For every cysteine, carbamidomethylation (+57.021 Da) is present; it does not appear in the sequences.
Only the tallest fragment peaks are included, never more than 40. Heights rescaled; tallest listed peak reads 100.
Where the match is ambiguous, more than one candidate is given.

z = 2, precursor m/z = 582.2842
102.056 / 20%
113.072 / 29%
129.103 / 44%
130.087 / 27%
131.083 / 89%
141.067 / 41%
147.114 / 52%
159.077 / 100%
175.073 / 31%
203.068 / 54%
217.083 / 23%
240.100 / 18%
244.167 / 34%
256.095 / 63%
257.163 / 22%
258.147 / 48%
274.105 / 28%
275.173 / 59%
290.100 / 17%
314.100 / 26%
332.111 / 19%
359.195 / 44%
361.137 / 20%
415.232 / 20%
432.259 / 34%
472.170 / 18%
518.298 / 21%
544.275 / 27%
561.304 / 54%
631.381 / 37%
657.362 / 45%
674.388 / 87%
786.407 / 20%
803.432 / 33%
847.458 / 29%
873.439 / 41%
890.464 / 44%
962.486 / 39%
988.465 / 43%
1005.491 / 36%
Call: ASDSELERQ(+0.98)K (fair) / ASDSELER(+0.98)QK (speculative)
Protein's organism: Homo sapiens
Measured neutral mass: 1162.554 Da
Marked peaks (best match):
E immonium: 102.056
y1-H2O: 129.103
y1-NH3: 130.087
a2: 131.083
b2-H2O: 141.067
y1: 147.114
b2: 159.077
int SD-CO: 175.073
int SD: 203.068
int SE: 217.083
b3-H2O: 256.095
y2-H2O: 258.147
b3: 274.105
int SDS: 290.100
int DSE-H2O: 314.100
int DSE: 332.111
b4: 361.137
y3-NH3: 415.232
y3: 432.259
b5-H2O: 472.170
y4-NH3: 544.275
y4: 561.304
y5-NH3: 657.362
y5: 674.388
y6-NH3: 786.407
y6: 803.432
y7-NH3: 873.439
y7: 890.464
y8-NH3: 988.465
y8: 1005.491

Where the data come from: The sample under study is from Homo sapiens. Sample details: material: saliva; clinical group: healthy; fraction: 4. The enzyme used for digestion was trypsin. Tandem mass spectra were obtained by HCD.